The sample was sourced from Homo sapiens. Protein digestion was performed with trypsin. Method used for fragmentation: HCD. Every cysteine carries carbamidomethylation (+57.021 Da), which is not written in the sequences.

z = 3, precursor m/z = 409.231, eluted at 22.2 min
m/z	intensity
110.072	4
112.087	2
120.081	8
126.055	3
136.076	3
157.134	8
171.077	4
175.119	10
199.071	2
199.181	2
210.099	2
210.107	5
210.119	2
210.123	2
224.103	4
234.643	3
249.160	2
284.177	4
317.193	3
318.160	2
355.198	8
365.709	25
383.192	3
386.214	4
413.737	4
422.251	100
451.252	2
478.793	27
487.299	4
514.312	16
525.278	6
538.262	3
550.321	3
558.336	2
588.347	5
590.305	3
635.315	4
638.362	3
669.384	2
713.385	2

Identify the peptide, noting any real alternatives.
[Gln->pyro-Glu]-QSAILYVHRR
Probability correct: 0.99
Could also be: nothing close

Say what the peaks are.
ion	m/z
y1+	175.119
y3++	234.643
y4++	284.177
y5++	365.709
y6++	422.251
y7++	478.793
y8++	514.312
b2+	199.071
b4+	383.192
y3-NH3+	451.252
y4-NH3+	550.321
y5-NH3+	713.385
y6-NH3++	413.737
a2+	171.077
a4+	355.198
imm. H	110.072
imm. R-NH3	112.087
imm. Y	136.076

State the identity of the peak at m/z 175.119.
The peak at m/z 175.119 belongs to y1+, i.e. the last residue (R), charge 1+.

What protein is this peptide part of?
Zinc finger protein 721 (ZNF721, Q8TF20), residues 528 to 537.

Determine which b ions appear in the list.
b2 and b4.